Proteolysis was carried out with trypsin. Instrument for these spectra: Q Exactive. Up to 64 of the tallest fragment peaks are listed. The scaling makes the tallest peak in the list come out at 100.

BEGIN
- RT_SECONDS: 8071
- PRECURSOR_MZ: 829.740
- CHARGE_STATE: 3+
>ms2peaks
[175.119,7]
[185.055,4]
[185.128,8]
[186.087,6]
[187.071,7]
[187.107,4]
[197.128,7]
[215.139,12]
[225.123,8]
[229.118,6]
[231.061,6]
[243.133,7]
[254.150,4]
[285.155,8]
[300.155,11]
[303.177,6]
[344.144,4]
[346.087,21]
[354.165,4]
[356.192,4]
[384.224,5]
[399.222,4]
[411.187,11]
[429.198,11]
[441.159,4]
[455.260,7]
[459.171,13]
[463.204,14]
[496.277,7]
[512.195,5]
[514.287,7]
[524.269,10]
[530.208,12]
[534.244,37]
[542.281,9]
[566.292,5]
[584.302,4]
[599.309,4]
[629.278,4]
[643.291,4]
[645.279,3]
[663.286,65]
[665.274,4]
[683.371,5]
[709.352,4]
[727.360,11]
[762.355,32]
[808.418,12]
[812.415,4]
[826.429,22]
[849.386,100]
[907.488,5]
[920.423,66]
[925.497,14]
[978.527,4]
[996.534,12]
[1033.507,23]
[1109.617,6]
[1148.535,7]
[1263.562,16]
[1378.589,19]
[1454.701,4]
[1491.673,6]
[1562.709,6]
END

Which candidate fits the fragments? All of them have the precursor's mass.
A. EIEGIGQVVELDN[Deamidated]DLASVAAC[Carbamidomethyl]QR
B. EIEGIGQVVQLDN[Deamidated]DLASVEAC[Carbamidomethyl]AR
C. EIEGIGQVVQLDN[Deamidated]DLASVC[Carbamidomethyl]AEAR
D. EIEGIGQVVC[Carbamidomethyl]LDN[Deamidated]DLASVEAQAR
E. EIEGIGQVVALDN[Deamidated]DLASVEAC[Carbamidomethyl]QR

E

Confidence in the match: 0.99
Ion assignments:
175.119  y1+
185.128  internal AL
186.087  internal GQ
187.071  internal EG
187.107  internal SV
215.139  a2+
225.123  b2-H2O+
229.118  internal LD
231.061  internal DN[Deamidated]
243.133  b2+
285.155  internal GQV
300.155  internal IEG
303.177  y2+
344.144  internal LDN[Deamidated]
346.087  internal DN[Deamidated]D
354.165  b3-H2O+
356.192  internal GIGQ
384.224  internal GQVV
399.222  internal VALD
411.187  b4-H2O+
429.198  b4+
459.171  internal LDN[Deamidated]D
463.204  y3+
514.287  a5+
524.269  b5-H2O+
534.244  y4+
542.281  b5+
599.309  b6+
645.279  y5-H2O+
663.286  y5+
709.352  b7-H2O+
727.360  b7+
762.355  y6+
808.418  b8-H2O+
826.429  b8+
849.386  y7+
907.488  b9-H2O+
920.423  y8+
925.497  b9+
978.527  b10-H2O+
996.534  b10+
1033.507  y9+
1109.617  b11+
1148.535  y10+
1263.562  y11+
1378.589  y12+
1454.701  b14+
1491.673  y13+
1562.709  y14+